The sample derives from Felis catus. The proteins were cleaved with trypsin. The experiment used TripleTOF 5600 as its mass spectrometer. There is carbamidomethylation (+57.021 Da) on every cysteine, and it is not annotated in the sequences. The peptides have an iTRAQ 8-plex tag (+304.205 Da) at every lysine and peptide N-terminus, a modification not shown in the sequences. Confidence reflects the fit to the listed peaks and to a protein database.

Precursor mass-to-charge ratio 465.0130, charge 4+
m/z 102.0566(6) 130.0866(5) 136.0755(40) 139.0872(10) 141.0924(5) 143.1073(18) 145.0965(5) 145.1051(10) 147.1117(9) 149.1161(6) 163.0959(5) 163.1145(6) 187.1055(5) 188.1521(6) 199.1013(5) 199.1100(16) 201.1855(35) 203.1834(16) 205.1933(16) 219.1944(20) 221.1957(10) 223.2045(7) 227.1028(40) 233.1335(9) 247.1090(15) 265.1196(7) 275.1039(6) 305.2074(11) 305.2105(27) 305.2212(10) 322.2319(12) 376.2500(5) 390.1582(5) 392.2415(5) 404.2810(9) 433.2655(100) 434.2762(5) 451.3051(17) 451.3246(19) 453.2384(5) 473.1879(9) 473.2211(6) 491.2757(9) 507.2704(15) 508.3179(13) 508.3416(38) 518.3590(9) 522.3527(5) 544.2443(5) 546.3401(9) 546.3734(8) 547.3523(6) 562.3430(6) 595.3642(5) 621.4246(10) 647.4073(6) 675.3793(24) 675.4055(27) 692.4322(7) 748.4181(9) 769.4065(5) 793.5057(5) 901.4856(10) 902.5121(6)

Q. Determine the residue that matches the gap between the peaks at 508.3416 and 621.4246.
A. Spacing 113.0830 -> leucine or isoleucine (L/I), residue mass 113.0841.

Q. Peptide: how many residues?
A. Number of residues: 11.

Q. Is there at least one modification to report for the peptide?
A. The answer is no.

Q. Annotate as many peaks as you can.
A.
y1 +K: 451.32
y2 +G: 508.34
y3 +L: 621.42
y5 +TA: 793.51
b1 +Q: 433.27
b3 +LE: 675.41
b5 +PE: 901.49
a2: 518.36
a3: 647.41
imm. E: 102.06
imm. Y: 136.08
cleaved tag: 305.21

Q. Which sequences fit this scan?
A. QLEPEYTALGK [99%]

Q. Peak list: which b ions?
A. b1, b3 and b5.